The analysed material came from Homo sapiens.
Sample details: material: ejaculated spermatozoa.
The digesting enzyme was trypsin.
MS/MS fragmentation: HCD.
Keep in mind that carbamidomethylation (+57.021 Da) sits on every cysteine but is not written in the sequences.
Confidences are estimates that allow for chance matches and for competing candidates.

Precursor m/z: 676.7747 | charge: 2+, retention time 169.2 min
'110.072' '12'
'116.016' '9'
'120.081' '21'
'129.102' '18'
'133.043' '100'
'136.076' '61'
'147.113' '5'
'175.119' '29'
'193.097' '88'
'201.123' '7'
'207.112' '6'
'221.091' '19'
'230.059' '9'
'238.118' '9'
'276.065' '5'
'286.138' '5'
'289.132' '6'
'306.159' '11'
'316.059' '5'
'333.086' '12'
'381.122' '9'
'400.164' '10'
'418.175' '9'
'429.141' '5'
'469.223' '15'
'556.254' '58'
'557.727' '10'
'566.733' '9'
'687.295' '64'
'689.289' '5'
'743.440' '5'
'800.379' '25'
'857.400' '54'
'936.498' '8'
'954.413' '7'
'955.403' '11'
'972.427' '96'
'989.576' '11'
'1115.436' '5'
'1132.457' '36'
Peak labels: y1 (175.12), y2 (306.16), y3 (469.22), y4 (556.25), y5 (687.30), y6 (800.38), y7 (857.40), y8 (972.43), y9 (1132.46), y9(2+) (566.73), b2 (221.09), b3 (381.12), y2-NH3 (289.13), y8-H2O (954.41), y8-NH3 (955.40), y9-NH3 (1115.44), y9-H2O(2+) (557.73), a2 (193.10), int CN(+0.98) (276.07), int N(+0.98)GL (286.14), int CN(+0.98)G (333.09), C(cam) immonium (133.04), Y immonium (136.08)
Peptide call: GYCN(+0.98)GLMSYMR 99%
Calculated mass: 1351.5359 Da
Matched intensity: 83%
Backbone bonds with an ion: 9 of 10
Protein's organism: Homo sapiens
Precursor neutral mass: 1351.535 Da
Order taken from the database: G1-Y2